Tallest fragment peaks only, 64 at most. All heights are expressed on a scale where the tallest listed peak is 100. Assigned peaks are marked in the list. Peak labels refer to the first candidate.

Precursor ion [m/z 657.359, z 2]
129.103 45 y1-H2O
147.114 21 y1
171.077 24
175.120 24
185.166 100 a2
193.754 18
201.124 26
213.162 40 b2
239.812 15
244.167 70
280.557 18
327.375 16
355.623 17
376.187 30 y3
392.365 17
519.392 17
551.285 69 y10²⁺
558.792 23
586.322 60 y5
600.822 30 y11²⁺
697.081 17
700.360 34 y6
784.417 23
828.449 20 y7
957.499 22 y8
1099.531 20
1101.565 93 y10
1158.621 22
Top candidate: LVGSEKNPLNDK
Match confidence: high, 99%
PTMs: none; Calculated monoisotopic mass: 1312.6987 Da; Matched intensity: 61%; Backbone bonds with an ion: 8 of 11; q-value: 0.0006; Protein: C-1-tetrahydrofolate synthase, mitochondrial (MIS1, P09440); Location: 687-698; Observed mass: 1312.703 Da; Order taken from the database: G3-S4, P8-L9, N10-D11

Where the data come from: The sample originates from Saccharomyces cerevisiae. Recorded for this sample: material: mitochondria; genotype: wild type; method: Orbitrap Exploris 480, DDA positive mode. The digestion used trypsin. Fragmentation was carried out by HCD.